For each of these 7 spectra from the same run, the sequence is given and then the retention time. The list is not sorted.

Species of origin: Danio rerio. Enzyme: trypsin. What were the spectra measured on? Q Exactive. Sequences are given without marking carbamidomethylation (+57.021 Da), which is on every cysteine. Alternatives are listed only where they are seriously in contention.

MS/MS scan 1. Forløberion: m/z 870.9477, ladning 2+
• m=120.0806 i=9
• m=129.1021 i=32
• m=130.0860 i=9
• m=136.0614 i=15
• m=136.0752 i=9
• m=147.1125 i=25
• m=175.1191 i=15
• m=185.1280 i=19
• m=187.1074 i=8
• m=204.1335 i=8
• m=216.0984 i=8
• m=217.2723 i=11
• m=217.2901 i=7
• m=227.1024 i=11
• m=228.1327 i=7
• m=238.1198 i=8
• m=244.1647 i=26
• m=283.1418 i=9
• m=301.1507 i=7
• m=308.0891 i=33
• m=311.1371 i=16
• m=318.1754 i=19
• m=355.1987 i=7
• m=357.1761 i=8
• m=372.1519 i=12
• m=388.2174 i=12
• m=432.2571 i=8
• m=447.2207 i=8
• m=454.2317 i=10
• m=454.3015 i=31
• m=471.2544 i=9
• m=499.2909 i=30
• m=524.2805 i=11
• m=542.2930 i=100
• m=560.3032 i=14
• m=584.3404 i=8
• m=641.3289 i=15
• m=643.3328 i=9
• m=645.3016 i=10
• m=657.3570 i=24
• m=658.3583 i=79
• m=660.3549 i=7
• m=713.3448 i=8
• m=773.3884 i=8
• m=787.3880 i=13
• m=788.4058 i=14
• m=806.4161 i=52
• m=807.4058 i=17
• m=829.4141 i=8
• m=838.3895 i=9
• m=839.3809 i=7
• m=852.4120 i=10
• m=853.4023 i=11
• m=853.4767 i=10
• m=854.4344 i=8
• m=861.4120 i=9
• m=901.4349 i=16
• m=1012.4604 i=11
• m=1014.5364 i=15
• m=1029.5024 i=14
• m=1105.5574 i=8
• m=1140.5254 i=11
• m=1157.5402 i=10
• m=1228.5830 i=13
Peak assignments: y1 +K at 147.1125, y2 +G at 204.1335, y4 +PS at 388.2174, y6 +PG at 542.2930, y7 +T at 643.3328, y9 +SG at 787.3880, y10 +N at 901.4349, y11 +Q at 1029.5024, y12 +Q at 1157.5402, y13 +A at 1228.5830, b2 +LA at 185.1280, b6 at 584.3404, y1-H2O at 129.1021, y1-NH3 at 130.0860, y2-NH3 at 187.1074, y6-H2O at 524.2805, y11-NH3 at 1012.4604, y12-NH3 at 1140.5254, y15-H2O^2+ at 713.3448
Suggested sequence: LALSQAQQNSGTPGPSGK
Estimated probability: 99%
Other contenders: -
Eluted at 109.5 min

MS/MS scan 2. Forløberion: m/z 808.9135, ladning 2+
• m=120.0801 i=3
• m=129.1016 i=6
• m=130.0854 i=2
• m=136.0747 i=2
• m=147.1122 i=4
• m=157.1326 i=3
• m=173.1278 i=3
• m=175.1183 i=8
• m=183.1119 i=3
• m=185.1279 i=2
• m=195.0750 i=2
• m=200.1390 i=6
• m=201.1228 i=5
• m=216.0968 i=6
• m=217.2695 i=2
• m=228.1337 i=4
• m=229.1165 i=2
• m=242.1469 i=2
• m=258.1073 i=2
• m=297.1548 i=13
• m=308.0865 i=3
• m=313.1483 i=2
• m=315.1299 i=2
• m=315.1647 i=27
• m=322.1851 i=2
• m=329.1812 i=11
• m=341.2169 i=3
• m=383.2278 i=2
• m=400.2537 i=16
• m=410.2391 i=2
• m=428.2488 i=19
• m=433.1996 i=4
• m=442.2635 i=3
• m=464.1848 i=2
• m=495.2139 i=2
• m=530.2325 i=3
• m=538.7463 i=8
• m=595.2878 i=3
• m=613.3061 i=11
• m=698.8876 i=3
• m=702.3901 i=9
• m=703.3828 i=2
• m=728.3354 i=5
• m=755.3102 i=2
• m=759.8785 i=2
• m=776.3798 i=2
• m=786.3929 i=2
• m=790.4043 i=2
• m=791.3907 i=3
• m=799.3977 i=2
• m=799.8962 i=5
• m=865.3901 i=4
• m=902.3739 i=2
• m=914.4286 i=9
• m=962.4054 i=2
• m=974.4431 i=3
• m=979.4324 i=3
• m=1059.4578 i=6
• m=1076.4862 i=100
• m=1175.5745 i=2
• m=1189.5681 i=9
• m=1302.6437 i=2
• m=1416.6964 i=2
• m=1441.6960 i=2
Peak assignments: y1 +R at 175.1183, y2 +F at 322.1851, y4 +YQ at 613.3061, y5 +D at 728.3354, y6 +H at 865.3901, y6^2+ at 433.1996, y7 +N at 979.4324, y8 +P at 1076.4862, y8^2+ at 538.7463, y9 +I at 1189.5681, y9^2+ at 595.2878, y10 +L at 1302.6437, y11 +N at 1416.6964, b2 +VT at 201.1228, b3 +N at 315.1647, b4 +L at 428.2488, y7-NH3 at 962.4054, y8-NH3 at 1059.4578, y8-NH3^2+ at 530.2325, b2-H2O at 183.1119, b3-H2O at 297.1548, b4-H2O at 410.2391, a2 at 173.1278, a4 at 400.2537, precursor-H2O^2+ at 799.8962, int(NL-CO) at 200.1390, int(TN) at 216.0968, int(NL) at 228.1337, int(TNL) at 329.1812, int(NLI) at 341.2169, int(TNLI) at 442.2635, int(PNHD) at 464.1848, int(PNHDYQ) at 755.3102, Imm-F at 120.0801, Imm-Y at 136.0747
Suggested sequence: VTNLIPNHDYQFR
Estimated probability: 99%
Other contenders: -
Eluted at 140.0 min

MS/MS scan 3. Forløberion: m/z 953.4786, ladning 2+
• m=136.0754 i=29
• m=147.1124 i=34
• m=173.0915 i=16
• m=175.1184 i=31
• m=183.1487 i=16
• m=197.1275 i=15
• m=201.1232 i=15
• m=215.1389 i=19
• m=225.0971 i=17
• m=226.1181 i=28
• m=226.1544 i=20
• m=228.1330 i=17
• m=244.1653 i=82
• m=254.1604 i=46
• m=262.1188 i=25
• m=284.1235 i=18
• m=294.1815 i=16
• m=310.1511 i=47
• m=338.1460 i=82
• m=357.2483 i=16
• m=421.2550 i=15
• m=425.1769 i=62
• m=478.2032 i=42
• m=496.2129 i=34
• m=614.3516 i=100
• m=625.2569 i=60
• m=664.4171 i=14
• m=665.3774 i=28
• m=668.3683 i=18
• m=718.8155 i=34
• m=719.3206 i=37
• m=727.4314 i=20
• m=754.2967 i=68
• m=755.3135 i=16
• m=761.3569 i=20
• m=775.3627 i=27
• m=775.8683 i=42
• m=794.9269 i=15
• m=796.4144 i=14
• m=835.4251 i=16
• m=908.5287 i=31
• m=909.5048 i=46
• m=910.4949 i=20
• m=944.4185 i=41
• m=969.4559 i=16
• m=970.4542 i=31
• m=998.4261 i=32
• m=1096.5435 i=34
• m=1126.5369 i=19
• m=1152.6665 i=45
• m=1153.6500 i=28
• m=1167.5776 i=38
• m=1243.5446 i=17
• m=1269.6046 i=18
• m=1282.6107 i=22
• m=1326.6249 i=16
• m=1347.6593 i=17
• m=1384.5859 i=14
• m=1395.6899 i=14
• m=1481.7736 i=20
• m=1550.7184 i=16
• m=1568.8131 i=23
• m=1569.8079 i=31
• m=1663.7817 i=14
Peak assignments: y1 +K at 147.1124, y2 +P at 244.1653, y3 +L at 357.2483, y6 +HGL at 664.4171, y8 +PF at 908.5287, y10 +PF at 1152.6665, y13 +AEE at 1481.7736, y14 +S at 1568.8131, b3 +[Acetyl]-SAH at 338.1460, b4 +S at 425.1769, b5 +A at 496.2129, b6 +E at 625.2569, b7 +E at 754.2967, b9 +PF at 998.4261, b13^2+ at 718.8155, b14^2+ +L at 775.3627, y2-H2O at 226.1544, b5-H2O at 478.2032, a2 at 173.0915, a3 at 310.1511, int(HS) at 225.0971, int(HGLL) at 421.2550, int(PFHGLL) at 665.3774, b13^2+ M+1 at 719.3206, b14^2+ M+1 at 775.8683, y14 M+1 at 1569.8079
Suggested sequence: [Acetyl]-SAHSAEEPFPFHGLLPK
Estimated probability: 99%
Other contenders: -
Eluted at 165.2 min

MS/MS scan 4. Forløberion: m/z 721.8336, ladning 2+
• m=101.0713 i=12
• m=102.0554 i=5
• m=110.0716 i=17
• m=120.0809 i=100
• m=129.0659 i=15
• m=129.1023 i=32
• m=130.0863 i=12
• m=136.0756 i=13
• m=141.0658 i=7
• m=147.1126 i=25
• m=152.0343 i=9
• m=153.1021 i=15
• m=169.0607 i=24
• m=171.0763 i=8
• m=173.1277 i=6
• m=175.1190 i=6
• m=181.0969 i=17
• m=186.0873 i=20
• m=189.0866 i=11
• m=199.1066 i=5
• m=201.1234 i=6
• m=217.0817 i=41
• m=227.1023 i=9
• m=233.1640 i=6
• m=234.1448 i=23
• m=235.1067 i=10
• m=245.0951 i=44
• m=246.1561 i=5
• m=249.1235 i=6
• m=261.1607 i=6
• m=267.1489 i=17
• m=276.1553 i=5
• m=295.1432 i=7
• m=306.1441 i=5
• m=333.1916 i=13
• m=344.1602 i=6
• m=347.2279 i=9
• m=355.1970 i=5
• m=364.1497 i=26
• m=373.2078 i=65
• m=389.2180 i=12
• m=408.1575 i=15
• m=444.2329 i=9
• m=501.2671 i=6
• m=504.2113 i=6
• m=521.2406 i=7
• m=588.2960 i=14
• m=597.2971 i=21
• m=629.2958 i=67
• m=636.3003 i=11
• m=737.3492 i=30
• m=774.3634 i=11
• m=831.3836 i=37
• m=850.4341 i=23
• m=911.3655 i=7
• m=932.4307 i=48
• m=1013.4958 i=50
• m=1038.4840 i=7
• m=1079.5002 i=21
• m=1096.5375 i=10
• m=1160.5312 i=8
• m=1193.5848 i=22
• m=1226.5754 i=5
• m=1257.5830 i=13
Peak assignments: y1 +K at 147.1126, y2 +S at 234.1448, y3 +L at 347.2279, y5 +CE at 636.3003, y6 +T at 737.3492, y7 +L at 850.4341, y8 +Y at 1013.4958, y9 +M[Oxidation] at 1160.5312, y10 +P at 1257.5830, y10^2+ at 629.2958, b2 +GQ at 186.0873, y1-H2O at 129.1023, y1-NH3 at 130.0863, y9-CH4SO at 1096.5375, y10-CH4SO at 1193.5848, y10-CH4SO^2+ at 597.2971, b2-NH3 at 169.0607, int(PM[Oxidation]Y) at 408.1575, int(LTCE) at 504.2113, int(PM[Oxidation]YL) at 521.2406, Imm-Q at 101.0713, Imm-E at 102.0554, Imm-Y at 136.0756
Suggested sequence: GQPM[Oxidation]YLTCELSK
Estimated probability: 99%
Other contenders: -
Probably mixed in: TDFFTGGESGAPEK/2 at m/z 721.83, with b2 at 217.0817, y2 at 276.1553, b3 at 364.1497, y3 at 373.2078, y5 at 501.2671, y6 at 588.2960, y8 at 774.3634, y9 at 831.3836, y10 at 932.4307, y11 at 1079.5002, y12 at 1226.5754
Eluted at 132.6 min

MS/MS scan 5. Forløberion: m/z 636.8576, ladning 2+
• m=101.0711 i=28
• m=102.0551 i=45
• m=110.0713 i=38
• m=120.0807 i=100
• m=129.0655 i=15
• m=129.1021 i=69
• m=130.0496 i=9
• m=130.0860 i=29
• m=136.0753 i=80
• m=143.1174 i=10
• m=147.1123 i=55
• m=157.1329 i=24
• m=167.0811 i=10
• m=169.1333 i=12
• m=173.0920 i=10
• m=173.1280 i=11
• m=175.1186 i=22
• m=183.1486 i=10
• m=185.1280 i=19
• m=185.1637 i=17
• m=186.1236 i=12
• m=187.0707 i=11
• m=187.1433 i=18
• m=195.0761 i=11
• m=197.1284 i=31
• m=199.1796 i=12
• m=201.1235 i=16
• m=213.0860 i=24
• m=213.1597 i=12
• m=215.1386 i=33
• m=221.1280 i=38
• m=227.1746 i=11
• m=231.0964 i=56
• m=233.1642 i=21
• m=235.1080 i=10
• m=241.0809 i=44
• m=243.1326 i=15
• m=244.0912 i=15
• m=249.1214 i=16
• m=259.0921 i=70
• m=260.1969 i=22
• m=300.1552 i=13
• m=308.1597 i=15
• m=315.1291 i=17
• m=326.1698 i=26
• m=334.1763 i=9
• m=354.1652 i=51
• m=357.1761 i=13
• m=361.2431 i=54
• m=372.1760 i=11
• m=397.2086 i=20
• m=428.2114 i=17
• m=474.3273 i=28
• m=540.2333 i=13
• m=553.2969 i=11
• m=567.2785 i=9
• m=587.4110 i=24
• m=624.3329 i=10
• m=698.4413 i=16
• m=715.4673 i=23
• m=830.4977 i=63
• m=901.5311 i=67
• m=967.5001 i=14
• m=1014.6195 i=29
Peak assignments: y1 +K at 147.1123, y2 +L at 260.1969, y3 +T at 361.2431, y4 +L at 474.3273, y5 +L at 587.4110, y6 +Q at 715.4673, y7 +D at 830.4977, y8 +A at 901.5311, y9 +L at 1014.6195, b2 +EE at 259.0921, b3 +L at 372.1760, y1-H2O at 129.1021, y1-NH3 at 130.0860, y6-NH3 at 698.4413, b2-H2O at 241.0809, b3-H2O at 354.1652, b5-H2O at 540.2333, a1 at 102.0551, a2 at 231.0964, int(LA-CO) at 157.1329, int(LA) at 185.1280, int(AD) at 187.0707, int(LT-CO) at 187.1433, int(LT-H2O) at 197.1284, int(LL-CO) at 199.1796, int(LT) at 215.1386, int(LL) at 227.1746, int(EL) at 243.1326, int(DQ) at 244.0912, int(LAD) at 300.1552, int(ADQ) at 315.1291, int(DQL) at 357.1761, int(LADQ) at 428.2114, Imm-Q at 101.0711
Suggested sequence: EELADQLLTLK
Estimated probability: 99%
Other contenders: -
Eluted at 167.2 min

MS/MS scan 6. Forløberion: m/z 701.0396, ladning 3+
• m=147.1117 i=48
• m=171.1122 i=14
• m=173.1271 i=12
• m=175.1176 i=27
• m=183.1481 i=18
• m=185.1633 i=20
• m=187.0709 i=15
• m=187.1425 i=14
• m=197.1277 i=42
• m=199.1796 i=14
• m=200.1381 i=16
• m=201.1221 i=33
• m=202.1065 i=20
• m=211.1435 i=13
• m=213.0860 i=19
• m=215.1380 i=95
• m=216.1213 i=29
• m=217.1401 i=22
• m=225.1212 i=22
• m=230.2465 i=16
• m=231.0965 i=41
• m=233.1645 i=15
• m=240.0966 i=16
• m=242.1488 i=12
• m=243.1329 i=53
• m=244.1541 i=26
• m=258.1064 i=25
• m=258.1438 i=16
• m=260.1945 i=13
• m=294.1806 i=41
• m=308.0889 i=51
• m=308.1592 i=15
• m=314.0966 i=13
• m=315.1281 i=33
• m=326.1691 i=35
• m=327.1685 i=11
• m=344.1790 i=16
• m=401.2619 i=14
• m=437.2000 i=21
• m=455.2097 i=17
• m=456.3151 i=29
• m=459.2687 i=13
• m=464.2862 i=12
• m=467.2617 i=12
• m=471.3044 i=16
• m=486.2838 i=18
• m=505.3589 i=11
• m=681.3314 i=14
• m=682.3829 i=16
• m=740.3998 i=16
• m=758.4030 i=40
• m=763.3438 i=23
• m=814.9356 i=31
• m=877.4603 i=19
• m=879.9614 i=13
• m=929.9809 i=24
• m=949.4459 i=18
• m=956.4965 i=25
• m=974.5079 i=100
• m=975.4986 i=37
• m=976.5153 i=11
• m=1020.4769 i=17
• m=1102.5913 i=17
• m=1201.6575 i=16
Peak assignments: y1 +K at 147.1117, y2 +F at 294.1806, y4 +GI at 464.2862, y6 +FE at 740.3998, y7 +H at 877.4603, y8 +P at 974.5079, y9 +K at 1102.5913, y10 +V at 1201.6575, y13^2+ +GEQ at 758.4030, y14^2+ +L at 814.9356, y16^2+ +TE at 929.9809, b2 +EL at 243.1329, b3 +T at 344.1790, y8-H2O at 956.4965, b2-H2O at 225.1212, b3-H2O at 326.1691, b4-H2O at 455.2097, a2 at 215.1380, int(LG) at 171.1122, int(GE) at 187.0709, int(TE-H2O) at 213.0860, int(TE) at 231.0965, int(EQ-H2O) at 240.0966, int(EQ) at 258.1064, int(GEQ) at 315.1281, int(PHFEGI) at 681.3314
Suggested sequence: ELTELGEQVKPHFEGIFK
Estimated probability: 99%
Other contenders: -
Eluted at 178.0 min

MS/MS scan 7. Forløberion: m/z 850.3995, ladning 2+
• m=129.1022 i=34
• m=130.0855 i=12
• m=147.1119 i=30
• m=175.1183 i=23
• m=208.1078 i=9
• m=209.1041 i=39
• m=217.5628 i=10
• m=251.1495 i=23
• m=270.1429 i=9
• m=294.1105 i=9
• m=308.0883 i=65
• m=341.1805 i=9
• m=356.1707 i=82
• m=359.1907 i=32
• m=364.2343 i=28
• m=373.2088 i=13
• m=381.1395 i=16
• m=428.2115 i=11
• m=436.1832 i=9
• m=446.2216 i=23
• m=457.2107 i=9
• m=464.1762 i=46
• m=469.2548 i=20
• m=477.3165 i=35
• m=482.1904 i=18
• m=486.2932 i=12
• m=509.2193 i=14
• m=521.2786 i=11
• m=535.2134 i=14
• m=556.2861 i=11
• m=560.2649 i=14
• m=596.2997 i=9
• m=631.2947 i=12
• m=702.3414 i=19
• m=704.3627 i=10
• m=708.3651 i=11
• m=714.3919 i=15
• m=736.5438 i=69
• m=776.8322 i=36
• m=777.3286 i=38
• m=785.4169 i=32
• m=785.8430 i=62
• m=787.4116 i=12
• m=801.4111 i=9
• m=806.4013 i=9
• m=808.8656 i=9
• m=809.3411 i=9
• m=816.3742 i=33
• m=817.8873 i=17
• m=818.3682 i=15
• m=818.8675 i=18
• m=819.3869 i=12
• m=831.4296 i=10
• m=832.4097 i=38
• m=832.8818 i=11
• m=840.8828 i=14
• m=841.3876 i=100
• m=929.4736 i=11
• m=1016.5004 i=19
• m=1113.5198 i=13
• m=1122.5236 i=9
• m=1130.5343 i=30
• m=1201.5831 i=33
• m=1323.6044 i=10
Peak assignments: y1 +K at 147.1119, y3 +PD at 359.1907, y4 +S at 446.2216, y5 +N at 560.2649, y6 +A at 631.2947, y7 +A at 702.3414, y8 +N at 816.3742, y9 +I at 929.4736, y10 +S at 1016.5004, y11 +N at 1130.5343, y12 +A at 1201.5831, y1-H2O at 129.1022, y1-NH3 at 130.0855, y3-H2O at 341.1805, y4-H2O at 428.2115, y11-NH3 at 1113.5198, b2-H2O at 208.1078, b4-NH3 at 381.1395, b5-NH3 at 482.1904, b12-H2O at 1122.5236, b14-H2O at 1323.6044, precursor-H2O^2+ at 841.3876
Suggested sequence: QPDGTANSINAANSPDK
Estimated probability: 99%
Other contenders: -
Eluted at 96.8 min